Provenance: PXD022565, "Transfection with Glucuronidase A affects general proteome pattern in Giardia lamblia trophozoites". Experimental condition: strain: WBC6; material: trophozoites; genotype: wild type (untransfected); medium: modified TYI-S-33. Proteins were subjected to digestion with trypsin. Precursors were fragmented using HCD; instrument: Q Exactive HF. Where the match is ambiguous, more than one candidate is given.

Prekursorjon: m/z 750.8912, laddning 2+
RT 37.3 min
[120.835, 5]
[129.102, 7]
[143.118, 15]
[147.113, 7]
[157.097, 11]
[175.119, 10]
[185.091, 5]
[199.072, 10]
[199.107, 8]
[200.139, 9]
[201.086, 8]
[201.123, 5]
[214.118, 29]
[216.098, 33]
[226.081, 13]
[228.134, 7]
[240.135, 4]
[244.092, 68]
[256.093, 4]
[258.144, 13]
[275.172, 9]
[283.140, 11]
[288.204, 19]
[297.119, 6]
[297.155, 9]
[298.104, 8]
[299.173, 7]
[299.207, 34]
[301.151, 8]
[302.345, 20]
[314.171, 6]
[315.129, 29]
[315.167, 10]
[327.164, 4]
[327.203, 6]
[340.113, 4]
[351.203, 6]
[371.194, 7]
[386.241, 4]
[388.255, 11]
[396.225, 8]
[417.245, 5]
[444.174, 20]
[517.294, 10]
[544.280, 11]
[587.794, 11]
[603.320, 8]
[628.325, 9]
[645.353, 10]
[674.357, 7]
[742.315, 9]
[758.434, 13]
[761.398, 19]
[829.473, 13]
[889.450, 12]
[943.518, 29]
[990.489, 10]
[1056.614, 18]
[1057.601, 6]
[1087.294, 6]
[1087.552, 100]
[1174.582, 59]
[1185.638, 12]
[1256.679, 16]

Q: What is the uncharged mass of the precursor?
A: 1499.768 Da = 2 × (m/z − 1.00728).

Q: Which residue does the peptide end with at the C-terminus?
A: That is arginine (R).

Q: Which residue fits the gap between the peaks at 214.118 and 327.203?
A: For a gap of 113.085, the match is leucine or isoleucine (L/I), with residue mass 113.084.

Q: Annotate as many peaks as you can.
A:
129.102: a2
157.097: b2
175.119: y1
214.118: b3
228.134: int GGI
240.135: int GIS-H2O
258.144: int GIS
288.204: y2
299.207: a4
315.167: int GGIS
327.164: int PTQ
327.203: b4
396.225: b5-H2O
417.245: y3
544.280: y9(2+)
587.794: y10(2+)
603.320: y4
674.357: y5
761.398: y6
889.450: y7
990.489: y8
1087.552: y9
1174.582: y10

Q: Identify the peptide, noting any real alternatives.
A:
  VGGISPTQSAWEIR | 0.99
Another precursor seems to contribute: NEAELNALQELQK, charge 2, m/z 750.39; its peaks: y1 147.113, b2 244.092, y2 275.172, b3 315.129, y3 388.255, b4 444.174, y4 517.294, y5 645.353, y6 758.434, y7 829.473, y8 943.518, y10 1185.638, y11 1256.679